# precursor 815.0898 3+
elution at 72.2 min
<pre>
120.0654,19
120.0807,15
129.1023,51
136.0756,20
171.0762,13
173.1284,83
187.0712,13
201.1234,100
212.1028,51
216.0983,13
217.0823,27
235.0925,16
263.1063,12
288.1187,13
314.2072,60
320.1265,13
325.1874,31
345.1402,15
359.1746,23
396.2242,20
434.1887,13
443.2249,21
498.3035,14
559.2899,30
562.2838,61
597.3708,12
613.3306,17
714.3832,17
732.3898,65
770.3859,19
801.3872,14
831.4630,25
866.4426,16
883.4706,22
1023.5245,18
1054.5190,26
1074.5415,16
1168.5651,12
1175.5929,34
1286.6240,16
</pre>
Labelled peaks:
- y(1) +T, 120.0654
- y(2) +D, 235.0925
- y(4) +QA, 434.1887
- y(5) +K, 562.2838
- y(7) +GL, 732.3898
- y(8) +V, 831.4630
- y(10) +NE, 1074.5415
- y(11) +T, 1175.5929
- b(2) +TV, 201.1234
- b(3) +L, 314.2072
- b(5) +MN, 559.2899
- b(7) +PN, 770.3859
- b(8) +I, 883.4706
- y(2)-H2O, 217.0823
- y(3)-H2O, 288.1187
- y(7)-H2O, 714.3832
- y(12)-NH3, 1286.6240
- b(8)-NH3, 866.4426
- b(10)-H2O, 1023.5245
- a(2), 173.1284
- internal AD, 187.0712
- internal NP, 212.1028
- internal TN, 216.0983
- internal PNI, 325.1874
- internal TNE, 345.1402
- internal LMN, 359.1746
- internal PNIA, 396.2242
- internal VQTN, 443.2249
Match: TVLMNPNIASVQTNEVGLKQADT
ID confidence: firm
Competing matches: none
Elemental formula: C103H175N29O37S
Monoisotopic mass: 2442.2424 Da
Bonds covered: 13 of 22
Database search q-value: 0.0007
Organism: Homo sapiens

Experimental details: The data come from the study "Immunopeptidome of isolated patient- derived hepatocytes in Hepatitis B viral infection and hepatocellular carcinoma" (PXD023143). Organism of origin: Homo sapiens. The sample: extract: HLA-I bound peptides (immunoprecipitation). The peptides went into the measurement without being digested by a protease. Acquisition: HCD on Orbitrap Fusion Lumos.